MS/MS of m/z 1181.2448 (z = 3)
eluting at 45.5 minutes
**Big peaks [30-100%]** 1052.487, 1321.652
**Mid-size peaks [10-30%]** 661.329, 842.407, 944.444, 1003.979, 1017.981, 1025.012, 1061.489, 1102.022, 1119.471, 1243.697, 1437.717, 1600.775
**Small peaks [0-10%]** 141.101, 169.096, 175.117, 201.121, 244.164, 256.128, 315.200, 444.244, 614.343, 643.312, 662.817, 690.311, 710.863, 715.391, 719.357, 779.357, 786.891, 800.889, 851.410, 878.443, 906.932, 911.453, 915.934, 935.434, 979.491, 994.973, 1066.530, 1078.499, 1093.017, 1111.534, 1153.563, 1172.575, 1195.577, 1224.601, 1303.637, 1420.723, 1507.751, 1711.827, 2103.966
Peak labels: 244.164 y2 +PK, 315.200 y3 +A, 444.244 y4 +E, 614.343 y6 +AV, 715.391 y7 +T, 878.443 y8 +Y, 979.491 y9 +T, 1066.530 y10 +S, 1153.563 y11 +S, 1224.601 y12 +A, 1321.652 y13 +P, 1420.723 y14 +V, 710.863 y14^2, 1507.751 y15 +S, 1711.827 y17 +GF, 201.121 b2 +LS, 911.453 b8, 1195.577 b10 +HF, 662.817 b11^2 +E, 1437.717 b12 +L, 719.357 b12^2, 1600.775 b13 +Y, 800.889 b13^2, 851.410 b14^2 +T, 915.934 b15^2 +E, 944.444 b16^2 +G, 1017.981 b17^2 +F, 1061.489 b18^2 +S, 1303.637 y13-H2O, 643.312 b6-H2O, 842.407 b14-H2O^2, 906.932 b15-H2O^2, 935.434 b16-H2O^2, 2103.966 b18-H2O, 1052.487 b18-H2O^2, 1102.022 b19-H2O^2, 141.101 internal PA-CO, 169.096 internal PA, 256.128 internal PAS
Suggested sequence: LSMESLIHHFELYTEGFSVPASSTYTAVEAPK 99%
PTMs: none | Elemental formula: C161H241N37O51S | Theoretical neutral mass: 3540.7123 Da | Precursor mass error: +0.1 ppm | Share of listed intensity explained: 79% | Backbone bonds with an ion: 22 of 31 | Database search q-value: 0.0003 | Order not fixed by the main ion series: L1-S2, M3-H8, H9-F10, A27-V28, P31-K32

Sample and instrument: Sample: Arabidopsis thaliana. Protease: trypsin.